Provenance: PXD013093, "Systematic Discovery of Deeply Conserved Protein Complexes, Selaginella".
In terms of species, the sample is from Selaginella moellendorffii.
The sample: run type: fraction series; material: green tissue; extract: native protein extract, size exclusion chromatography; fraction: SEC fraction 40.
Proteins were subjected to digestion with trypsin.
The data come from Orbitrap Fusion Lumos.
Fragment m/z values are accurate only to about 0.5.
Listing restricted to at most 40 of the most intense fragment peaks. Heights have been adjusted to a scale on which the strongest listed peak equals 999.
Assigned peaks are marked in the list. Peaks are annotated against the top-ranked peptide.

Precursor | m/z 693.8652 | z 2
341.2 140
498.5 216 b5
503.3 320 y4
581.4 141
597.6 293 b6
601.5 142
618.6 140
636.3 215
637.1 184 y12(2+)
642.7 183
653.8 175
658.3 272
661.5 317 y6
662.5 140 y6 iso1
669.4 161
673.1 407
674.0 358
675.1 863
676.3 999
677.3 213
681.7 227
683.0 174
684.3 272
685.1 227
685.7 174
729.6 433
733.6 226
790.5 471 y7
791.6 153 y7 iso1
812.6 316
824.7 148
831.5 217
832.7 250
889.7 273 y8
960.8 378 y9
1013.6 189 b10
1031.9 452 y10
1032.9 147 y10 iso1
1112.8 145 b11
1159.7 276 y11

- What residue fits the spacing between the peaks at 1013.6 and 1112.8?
  It works out to 99.2, which fits valine (V) (residue mass 99.1).

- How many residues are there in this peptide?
  Residue count: 13.

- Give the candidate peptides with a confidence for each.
  NLQAAVESAEVQK
Estimated confidence: confident, 99%

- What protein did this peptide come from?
  Large ribosomal subunit protein eL14 domain-containing protein (SELMODRAFT_171836, D8QRX7), residues 70 to 82.